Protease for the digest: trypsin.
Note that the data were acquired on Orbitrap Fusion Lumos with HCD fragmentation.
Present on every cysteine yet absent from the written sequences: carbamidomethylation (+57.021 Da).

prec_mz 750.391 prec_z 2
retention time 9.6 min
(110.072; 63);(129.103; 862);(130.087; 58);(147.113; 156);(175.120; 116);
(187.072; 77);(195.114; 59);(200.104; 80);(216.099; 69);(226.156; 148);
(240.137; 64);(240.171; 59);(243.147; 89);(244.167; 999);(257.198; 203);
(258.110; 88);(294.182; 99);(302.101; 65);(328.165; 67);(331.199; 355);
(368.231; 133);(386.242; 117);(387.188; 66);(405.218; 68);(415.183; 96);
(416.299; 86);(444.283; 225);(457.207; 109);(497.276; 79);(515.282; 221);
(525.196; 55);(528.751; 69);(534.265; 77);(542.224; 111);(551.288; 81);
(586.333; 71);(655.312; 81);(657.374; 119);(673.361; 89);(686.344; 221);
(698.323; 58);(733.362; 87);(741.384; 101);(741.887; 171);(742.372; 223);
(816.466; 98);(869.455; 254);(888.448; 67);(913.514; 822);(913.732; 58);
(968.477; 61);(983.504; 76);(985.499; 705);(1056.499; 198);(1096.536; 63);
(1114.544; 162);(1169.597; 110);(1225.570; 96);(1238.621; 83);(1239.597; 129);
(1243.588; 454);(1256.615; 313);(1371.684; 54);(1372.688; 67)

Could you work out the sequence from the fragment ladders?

Taking the precursor at m/z 750.391 with its charge of 2+, we get a neutral mass of 1498.767 Da.

y ladder, starting at 19.018 for water plus a proton, read from the C-terminus:
y1 147.113: +128.095 = K
y2 244.167: +97.054 = P
y3 331.199: +87.032 = S
y4 444.283: +113.084 = L/I
y6 673.361: +229.078 = maybe D + N; order not shown
y8 888.448: +215.087 = maybe N + T, or Q + S; order not shown
y9 985.499: +97.051 = P
y10 1114.544: +129.045 = E
y11 1243.588: +129.044 = E
y12 1371.684: +128.096 = K
Going from the last y ion to the whole peptide (MH+): 128.09 = K

b ladder, read from the N-terminal end, beginning with a proton (1.007):
b2 257.198: +256.191 = maybe K + K
b3 386.242: +129.044 = E
b4 515.282: +129.040 = E
b? 1056.499: +541.217 = residues left unassigned
b? 1256.615: +200.116 = maybe L/I + S, or T + V; order not shown
Last b -> MH+ - H2O (whole peptide): 225.15 = maybe K + P; order not shown

From these steps alone: KKEEP[gap 215.087][gap 229.078]LSPK. Read L as L or I.

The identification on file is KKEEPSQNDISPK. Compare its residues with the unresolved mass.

215.087: SQ, 215.091 by calculation
229.078: ND, 229.070 by calculation
Total: 1498.763 Da calculated, 1498.767 Da from the precursor.

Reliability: secure, 99%
Annotated peaks:
ion	m/z
y1-18	129.10
y1-17	130.09
y1	147.11
internal SQ	216.10
y2-18	226.16
b2-17	240.17
y2	244.17
b2	257.20
y3	331.20
b3-18	368.23
b3	386.24
internal KEE	387.19
b7-18(2+)	405.22
y4	444.28
b4-18	497.28
b4	515.28
b9(2+)	528.75
internal PSQND	542.22
internal PSQNDI	655.31
y6	673.36
y12(2+)	686.34
precursor-18(2+)	741.38
precursor-18(2+) M+1	741.89
y8	888.45
y9-17	968.48
y9	985.50
b9	1056.50
y10-18	1096.54
y10	1114.54
y11-18	1225.57
b11-17	1239.60
y11	1243.59
b11	1256.62
y12	1371.68
y12 M+1	1372.69